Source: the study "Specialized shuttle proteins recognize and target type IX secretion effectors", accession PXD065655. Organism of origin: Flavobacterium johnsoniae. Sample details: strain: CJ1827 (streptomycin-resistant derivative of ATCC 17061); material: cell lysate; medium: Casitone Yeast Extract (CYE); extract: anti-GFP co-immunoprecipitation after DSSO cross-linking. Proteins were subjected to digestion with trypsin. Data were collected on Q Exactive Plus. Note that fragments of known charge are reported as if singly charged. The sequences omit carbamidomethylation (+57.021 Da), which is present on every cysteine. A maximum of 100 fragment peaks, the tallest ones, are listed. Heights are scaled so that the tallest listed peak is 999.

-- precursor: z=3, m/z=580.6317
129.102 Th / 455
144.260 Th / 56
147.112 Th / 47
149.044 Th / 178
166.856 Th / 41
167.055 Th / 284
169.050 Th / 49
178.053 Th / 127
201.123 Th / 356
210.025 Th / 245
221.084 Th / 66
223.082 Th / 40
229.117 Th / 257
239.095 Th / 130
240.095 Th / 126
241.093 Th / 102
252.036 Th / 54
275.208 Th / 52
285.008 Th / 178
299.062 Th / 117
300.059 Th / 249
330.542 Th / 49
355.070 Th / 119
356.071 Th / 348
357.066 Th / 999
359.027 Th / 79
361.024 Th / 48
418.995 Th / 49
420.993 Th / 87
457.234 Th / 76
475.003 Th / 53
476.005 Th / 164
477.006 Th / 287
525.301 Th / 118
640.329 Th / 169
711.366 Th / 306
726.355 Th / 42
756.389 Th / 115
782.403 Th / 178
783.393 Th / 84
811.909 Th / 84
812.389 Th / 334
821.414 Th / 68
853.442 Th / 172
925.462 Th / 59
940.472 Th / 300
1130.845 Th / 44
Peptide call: VEESKNLSAAADSYKK, firm
Molecular formula: C74H122N20O28; Theoretical neutral mass: 1738.8737 Da; Error: -0.3 ppm; Share of listed intensity explained: 40%; Cleavages seen: 9 of 15; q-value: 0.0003; Order not fixed by the main ion series: V1-E2, E3-L7, S13-Y14
Fragment matches:
mz,ion
147.112,y1
275.208,y2
525.301,y4
640.329,y5
711.366,y6
782.403,y7
853.442,y8
940.472,y9
756.389,y14^2
229.117,b2
129.102,y1-H2O
811.909,y15-H2O^2
812.389,y15-NH3^2
783.393,b7-NH3
201.123,a2